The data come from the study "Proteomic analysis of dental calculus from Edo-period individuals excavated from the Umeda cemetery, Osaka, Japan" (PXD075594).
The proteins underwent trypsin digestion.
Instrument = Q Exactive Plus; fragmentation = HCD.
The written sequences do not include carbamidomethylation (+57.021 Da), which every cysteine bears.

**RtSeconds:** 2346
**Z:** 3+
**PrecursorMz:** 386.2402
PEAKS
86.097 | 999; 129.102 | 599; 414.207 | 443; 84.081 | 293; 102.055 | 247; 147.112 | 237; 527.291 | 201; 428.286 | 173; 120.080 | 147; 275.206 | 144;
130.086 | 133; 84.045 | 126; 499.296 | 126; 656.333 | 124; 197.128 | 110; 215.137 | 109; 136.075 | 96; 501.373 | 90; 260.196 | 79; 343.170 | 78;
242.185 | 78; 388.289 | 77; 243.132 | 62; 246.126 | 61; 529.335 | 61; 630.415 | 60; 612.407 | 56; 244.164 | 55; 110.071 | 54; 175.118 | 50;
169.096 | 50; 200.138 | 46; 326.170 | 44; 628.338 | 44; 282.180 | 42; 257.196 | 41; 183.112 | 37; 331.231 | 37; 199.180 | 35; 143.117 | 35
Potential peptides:
1. RQ[Deamidated]GALELIKK | 98%
Mods: deamidation on Q2; Monoisotopic mass: 1155.6976 Da; Precursor mass error: +1.0 ppm; Bond coverage: 7 of 9; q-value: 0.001; Measured neutral mass: 1155.699 Da
Identified fragments: 84.045 = E-H2O immonium, 84.081 = K-NH3 immonium, 86.097 = L/I immonium, 102.055 = E immonium, 129.102 = y1-H2O, 130.086 = y1-NH3, 147.112 = y1, 215.137 = int(LE-CO), 242.185 = int(IK), 243.132 = int(LE), 257.196 = y2-H2O, 275.206 = y2, 343.170 = b3, 388.289 = y3, 414.207 = b4, 499.296 = a5, 501.373 = y4, 527.291 = b5, 612.407 = y5-H2O, 628.338 = a6, 630.415 = y5, 656.333 = b6